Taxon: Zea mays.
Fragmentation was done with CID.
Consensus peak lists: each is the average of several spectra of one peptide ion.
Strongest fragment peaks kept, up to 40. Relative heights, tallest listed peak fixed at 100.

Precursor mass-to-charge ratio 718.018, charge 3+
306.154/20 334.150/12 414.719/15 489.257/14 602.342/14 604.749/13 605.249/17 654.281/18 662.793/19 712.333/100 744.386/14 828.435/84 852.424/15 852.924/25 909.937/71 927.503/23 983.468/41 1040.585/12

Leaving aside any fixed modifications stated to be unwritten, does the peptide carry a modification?
Yes, the following: deamidation on N5.

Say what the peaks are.
489.26  y5
602.34  y6
828.44  y8
414.72  y8^2
927.50  y9
1040.59  y10
744.39  y13^2
852.42  y15^2
909.94  y16^2
983.47  y17^2
334.15  b2
662.79  b10^2
604.75  b9-NH3^2
654.28  b10-NH3^2
306.15  a2
712.33  prec-NH3^3
605.25  b9-NH3^2+i
852.92  y15^2+i

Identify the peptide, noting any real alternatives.
* WFDTN[Deamidated]YHFIVPELGPSTK | 0.99

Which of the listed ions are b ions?
b2 and b10.

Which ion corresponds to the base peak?
m/z 712.333 represents prec-NH3^3, namely the whole peptide after loss of ammonia.

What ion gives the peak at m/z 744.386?
The annotation at m/z 744.386 is y13^2, which stands for the last 13 residues (YHFIVPELGPSTK), charge 2+.